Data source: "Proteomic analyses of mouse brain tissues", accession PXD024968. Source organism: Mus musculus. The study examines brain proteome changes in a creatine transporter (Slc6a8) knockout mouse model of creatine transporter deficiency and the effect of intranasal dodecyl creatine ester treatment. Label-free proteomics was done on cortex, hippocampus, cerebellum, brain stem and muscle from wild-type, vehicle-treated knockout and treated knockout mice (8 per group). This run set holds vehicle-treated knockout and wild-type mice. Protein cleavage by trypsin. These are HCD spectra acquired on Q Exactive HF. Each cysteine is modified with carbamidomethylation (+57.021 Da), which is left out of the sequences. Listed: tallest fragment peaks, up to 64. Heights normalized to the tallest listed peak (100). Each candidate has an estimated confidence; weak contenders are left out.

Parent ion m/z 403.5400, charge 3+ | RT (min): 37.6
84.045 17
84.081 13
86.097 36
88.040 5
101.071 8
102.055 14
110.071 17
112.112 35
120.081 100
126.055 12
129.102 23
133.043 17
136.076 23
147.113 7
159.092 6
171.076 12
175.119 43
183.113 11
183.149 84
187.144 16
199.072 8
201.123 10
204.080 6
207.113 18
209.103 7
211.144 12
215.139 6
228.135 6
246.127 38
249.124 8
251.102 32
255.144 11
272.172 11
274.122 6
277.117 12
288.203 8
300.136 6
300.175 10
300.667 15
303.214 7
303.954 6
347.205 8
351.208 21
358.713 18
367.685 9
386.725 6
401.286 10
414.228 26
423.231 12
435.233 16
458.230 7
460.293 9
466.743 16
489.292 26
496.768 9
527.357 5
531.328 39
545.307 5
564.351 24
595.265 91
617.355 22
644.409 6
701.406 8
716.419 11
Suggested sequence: ESFEVQWKR
How sure: high
Modified residues: none
Error: -0.3 ppm
Explained intensity: 31%
Bonds covered: 7 of 8
Source protein: Titin (Ttn, A2ASS6)
Location: 14367-14375
Organism: Mus musculus
Order not fixed by the main ion series: E1-S2
Assigned peaks: 84.045 is immonium E-H2O, 84.081 is immonium K-NH3, 101.071 is immonium Q, 102.055 is a1+, 120.081 is immonium F, 159.092 is immonium W, 175.119 is y1+, 199.072 is b2-H2O+, 300.667 is y4-NH3++, 303.214 is y2+, 358.713 is y5++, 414.228 is y6-H2O++, 423.231 is y6++, 489.292 is y3+, 496.768 is y7++, 617.355 is y4+, 716.419 is y5+